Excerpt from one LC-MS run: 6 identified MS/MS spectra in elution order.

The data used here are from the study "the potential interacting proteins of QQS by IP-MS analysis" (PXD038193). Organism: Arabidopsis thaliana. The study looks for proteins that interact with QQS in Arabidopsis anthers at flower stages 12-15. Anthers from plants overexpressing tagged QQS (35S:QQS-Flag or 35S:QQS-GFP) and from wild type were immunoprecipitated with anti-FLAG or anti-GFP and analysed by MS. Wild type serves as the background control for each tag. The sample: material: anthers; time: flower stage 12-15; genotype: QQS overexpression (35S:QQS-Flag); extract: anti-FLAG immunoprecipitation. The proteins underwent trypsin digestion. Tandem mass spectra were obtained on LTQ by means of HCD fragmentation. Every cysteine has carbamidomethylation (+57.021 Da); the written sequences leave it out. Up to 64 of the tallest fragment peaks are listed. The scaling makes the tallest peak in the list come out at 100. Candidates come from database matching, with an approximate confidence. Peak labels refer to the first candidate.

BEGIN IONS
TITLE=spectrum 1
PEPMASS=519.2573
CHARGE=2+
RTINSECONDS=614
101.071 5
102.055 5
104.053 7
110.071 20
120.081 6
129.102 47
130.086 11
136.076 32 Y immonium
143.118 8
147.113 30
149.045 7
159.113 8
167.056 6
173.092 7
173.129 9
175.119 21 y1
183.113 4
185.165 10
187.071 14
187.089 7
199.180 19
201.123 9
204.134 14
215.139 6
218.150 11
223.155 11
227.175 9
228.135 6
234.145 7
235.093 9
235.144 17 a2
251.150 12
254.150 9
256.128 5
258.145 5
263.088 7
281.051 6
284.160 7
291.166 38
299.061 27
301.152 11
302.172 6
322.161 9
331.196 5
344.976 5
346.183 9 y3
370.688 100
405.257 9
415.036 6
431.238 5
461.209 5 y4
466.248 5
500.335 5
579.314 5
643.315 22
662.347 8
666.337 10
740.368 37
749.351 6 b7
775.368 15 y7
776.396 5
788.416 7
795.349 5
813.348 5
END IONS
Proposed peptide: VYSNLDGNR - 90%
Calculated monoisotopic mass: 1036.4938 Da
Mass error: +6.0 ppm
Matched intensity: 13%
Bond coverage: 5 of 8
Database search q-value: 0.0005
Precursor neutral mass: 1036.500 Da

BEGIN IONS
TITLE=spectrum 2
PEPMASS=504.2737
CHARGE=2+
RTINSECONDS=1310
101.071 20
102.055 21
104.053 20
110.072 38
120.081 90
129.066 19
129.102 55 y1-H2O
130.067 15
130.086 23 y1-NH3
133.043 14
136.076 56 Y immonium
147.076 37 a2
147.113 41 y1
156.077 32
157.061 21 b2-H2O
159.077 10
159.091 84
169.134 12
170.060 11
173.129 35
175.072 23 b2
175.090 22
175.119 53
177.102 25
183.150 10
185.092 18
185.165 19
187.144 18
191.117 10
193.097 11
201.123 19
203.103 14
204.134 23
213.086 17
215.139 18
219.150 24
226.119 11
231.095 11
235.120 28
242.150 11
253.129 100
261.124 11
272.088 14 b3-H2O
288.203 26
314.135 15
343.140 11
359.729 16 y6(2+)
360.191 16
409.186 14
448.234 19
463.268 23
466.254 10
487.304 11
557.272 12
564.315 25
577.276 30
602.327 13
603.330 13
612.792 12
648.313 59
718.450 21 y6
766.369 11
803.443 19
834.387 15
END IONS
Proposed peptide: SSDPYVIVK - 90%
Calculated monoisotopic mass: 1006.5335 Da
Mass error: -0.7 ppm
Matched intensity: 20%
Bond coverage: 3 of 8
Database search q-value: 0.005
Precursor neutral mass: 1006.533 Da

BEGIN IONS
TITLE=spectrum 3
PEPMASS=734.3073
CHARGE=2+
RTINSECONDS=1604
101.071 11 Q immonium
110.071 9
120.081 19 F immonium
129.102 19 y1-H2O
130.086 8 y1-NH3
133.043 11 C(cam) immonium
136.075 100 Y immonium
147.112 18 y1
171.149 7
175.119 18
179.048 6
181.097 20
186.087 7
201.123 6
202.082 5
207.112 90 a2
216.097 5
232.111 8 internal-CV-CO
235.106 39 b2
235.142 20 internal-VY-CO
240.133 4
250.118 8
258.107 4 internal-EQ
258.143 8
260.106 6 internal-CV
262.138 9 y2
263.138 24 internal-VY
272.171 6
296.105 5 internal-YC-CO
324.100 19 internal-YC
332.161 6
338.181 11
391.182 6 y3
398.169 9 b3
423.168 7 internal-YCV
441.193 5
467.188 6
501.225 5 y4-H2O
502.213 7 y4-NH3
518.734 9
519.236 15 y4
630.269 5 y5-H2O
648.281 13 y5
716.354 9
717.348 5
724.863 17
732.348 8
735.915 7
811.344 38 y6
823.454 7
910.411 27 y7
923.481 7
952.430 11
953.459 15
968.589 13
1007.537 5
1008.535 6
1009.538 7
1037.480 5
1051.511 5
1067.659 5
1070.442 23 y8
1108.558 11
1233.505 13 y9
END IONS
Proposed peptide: SFYCVYEQEDK - 99%
Calculated monoisotopic mass: 1466.6024 Da
Mass error: -1.6 ppm
Matched intensity: 67%
Bond coverage: 9 of 10
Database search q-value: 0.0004
Precursor neutral mass: 1466.600 Da

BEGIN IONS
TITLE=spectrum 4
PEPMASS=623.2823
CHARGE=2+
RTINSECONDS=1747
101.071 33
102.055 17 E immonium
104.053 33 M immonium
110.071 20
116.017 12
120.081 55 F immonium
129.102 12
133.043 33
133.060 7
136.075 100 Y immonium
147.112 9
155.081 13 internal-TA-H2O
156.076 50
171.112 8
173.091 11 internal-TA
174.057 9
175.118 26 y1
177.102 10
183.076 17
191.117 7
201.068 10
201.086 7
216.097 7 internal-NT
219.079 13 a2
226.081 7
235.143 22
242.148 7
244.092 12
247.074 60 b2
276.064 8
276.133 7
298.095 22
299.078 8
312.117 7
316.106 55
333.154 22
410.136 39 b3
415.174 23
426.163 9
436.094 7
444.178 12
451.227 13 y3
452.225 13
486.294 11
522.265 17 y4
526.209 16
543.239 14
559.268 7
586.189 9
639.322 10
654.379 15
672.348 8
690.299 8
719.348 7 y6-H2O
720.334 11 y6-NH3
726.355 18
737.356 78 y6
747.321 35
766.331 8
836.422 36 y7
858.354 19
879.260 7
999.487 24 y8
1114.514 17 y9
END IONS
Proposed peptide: MDYVNTAFER - 99%
Calculated monoisotopic mass: 1244.5496 Da
Mass error: +0.4 ppm
Matched intensity: 46%
Bond coverage: 7 of 9
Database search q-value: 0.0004
Precursor neutral mass: 1244.550 Da

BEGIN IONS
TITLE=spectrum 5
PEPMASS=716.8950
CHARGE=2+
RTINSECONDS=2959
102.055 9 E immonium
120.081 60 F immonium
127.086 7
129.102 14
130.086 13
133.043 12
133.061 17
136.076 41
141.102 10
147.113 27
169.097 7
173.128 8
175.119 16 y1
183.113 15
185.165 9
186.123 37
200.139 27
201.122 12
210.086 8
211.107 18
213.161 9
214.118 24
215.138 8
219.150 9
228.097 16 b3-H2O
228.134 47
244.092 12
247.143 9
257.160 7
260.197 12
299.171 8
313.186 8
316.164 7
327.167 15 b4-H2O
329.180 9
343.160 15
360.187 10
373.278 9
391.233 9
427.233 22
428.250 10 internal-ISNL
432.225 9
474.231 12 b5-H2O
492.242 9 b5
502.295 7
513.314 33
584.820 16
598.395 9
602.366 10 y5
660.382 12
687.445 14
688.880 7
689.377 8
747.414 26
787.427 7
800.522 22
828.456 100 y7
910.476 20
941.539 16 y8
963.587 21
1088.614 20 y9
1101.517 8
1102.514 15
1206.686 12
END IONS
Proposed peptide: ASSVFIPEISNLR - 90%
Calculated monoisotopic mass: 1431.7722 Da
Mass error: +2.3 ppm
Matched intensity: 28%
Bond coverage: 5 of 12
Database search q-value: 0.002
Precursor neutral mass: 1431.775 Da

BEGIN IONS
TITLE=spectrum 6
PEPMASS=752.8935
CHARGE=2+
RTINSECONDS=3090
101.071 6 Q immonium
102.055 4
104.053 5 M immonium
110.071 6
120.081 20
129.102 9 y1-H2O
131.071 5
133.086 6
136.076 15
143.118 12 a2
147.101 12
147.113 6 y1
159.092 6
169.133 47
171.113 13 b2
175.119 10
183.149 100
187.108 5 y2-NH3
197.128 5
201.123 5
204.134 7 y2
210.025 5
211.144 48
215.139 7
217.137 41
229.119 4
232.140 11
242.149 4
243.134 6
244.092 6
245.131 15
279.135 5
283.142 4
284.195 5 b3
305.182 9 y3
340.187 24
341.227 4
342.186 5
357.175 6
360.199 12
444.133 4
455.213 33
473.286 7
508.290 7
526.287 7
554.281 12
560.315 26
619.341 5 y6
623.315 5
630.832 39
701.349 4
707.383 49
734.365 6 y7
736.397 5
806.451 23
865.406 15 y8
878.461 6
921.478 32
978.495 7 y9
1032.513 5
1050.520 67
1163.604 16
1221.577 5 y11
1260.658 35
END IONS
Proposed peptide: GLLDQIMDSNLTGK - 90%
Calculated monoisotopic mass: 1503.7603 Da
Mass error: +8.1 ppm
Matched intensity: 12%
Bond coverage: 9 of 13
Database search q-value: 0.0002
Precursor neutral mass: 1503.772 Da